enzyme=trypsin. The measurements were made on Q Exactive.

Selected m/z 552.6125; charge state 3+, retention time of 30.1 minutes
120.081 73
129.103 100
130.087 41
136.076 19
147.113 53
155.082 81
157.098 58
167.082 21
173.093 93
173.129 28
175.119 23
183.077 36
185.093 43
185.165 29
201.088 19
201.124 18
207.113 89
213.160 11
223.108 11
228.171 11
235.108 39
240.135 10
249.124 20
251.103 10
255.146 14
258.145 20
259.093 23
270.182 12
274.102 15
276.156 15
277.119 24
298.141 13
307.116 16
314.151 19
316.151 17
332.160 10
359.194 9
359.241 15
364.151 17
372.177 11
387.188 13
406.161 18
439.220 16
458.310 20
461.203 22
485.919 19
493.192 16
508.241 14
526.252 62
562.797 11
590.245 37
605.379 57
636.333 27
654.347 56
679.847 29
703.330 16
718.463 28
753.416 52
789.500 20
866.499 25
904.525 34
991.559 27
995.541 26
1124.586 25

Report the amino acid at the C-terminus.
K (lysine).

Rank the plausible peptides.
EAPSFEEIVKSYEK (confidence 99%)

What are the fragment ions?
129.103  y1-H2O+
173.093  a2+
120.081  immonium F
526.252  y4+
654.347  y5+
147.113  y1+
753.416  y6+
130.087  y1-NH3+
590.245  int PSFEE
183.077  b2-H2O+
679.847  y11++
636.333  y10++
995.541  y8+
1124.586  y9+
866.499  y7+
461.203  int PSFE
258.145  y2-H2O+
201.088  b2+
136.076  immonium Y
485.919  y12+++
314.151  int PSF-H2O
406.161  int FEE
364.151  int SFE
493.192  int SFEE
703.330  int PSFEEI
439.220  y3+
276.156  y2+
508.241  y4-H2O+
298.141  b3+
562.797  y9++
372.177  int EEI
332.160  int PSF
Apparently also in the isolation window: LSDALFVLAR [z=2] - y1+ 175.119, b2+ 201.124, b3+ 316.151, y3+ 359.241, b4+ 387.188, y4+ 458.310, y5+ 605.379, y6+ 718.463, y7+ 789.500, y8+ 904.525, y9+ 991.559